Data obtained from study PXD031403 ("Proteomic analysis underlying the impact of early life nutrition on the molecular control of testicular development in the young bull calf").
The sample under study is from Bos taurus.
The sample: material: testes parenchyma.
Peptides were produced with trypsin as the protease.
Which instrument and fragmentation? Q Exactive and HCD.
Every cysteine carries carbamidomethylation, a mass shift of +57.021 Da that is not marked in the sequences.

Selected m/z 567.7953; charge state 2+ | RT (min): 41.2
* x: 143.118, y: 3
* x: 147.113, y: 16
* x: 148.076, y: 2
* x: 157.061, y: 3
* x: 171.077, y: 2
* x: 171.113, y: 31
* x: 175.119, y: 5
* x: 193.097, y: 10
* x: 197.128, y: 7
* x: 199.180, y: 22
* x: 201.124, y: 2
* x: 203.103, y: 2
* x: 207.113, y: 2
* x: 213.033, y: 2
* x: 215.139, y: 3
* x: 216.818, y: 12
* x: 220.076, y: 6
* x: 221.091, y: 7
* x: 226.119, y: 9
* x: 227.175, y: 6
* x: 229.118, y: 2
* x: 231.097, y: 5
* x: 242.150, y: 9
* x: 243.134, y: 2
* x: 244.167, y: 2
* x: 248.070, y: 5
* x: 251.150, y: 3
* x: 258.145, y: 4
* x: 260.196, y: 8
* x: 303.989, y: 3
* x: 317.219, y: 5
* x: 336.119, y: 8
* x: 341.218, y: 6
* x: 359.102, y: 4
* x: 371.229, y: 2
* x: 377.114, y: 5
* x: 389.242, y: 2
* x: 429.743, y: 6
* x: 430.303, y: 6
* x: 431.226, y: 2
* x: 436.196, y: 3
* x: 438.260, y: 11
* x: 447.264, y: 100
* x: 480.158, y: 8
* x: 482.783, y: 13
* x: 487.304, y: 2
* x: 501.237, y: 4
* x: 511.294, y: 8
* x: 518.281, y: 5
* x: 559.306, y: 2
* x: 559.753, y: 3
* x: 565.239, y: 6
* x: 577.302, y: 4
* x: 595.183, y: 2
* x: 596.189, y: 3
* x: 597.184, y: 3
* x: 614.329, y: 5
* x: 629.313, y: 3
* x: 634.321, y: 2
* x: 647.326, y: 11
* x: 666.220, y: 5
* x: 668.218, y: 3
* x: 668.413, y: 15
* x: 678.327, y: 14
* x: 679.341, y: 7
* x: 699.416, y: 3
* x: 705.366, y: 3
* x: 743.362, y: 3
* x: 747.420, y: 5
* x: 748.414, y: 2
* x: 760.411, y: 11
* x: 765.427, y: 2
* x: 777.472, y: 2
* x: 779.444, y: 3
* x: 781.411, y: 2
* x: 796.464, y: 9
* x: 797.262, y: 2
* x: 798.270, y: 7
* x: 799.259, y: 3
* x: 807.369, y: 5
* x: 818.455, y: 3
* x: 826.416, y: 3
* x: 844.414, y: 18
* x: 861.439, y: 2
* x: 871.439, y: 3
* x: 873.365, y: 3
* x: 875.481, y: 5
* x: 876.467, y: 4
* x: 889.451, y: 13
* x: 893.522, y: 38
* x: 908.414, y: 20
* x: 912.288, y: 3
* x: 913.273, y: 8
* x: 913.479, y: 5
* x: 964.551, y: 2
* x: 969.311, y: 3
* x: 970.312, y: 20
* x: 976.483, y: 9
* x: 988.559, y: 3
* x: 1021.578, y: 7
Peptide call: LITEIENM[+15.9949]R 0.90
Chemical formula: C47H83N13O17S; Error: +0.9 ppm; Bonds covered: 6 of 8; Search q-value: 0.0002; Source protein: Pre-mRNA-processing factor 39 (PRPF39, F6RTG2); Taxon: Bos taurus
Ion assignments: 175.12 is y1, 436.20 is y3, 565.24 is y4, 678.33 is y5, 807.37 is y6, 908.41 is y7, 227.18 is b2, 614.33 is y5-CH4SO, 844.41 is y7-CH4SO, 199.18 is a2
Apparently also in the isolation window: CSELEEELK (2+), giving 147.11 is y1, 248.07 is b2, 260.20 is y2, 377.11 is b3, 389.24 is y3, 518.28 is y4, 647.33 is y5, 760.41 is y6, 889.45 is y7, 976.48 is y8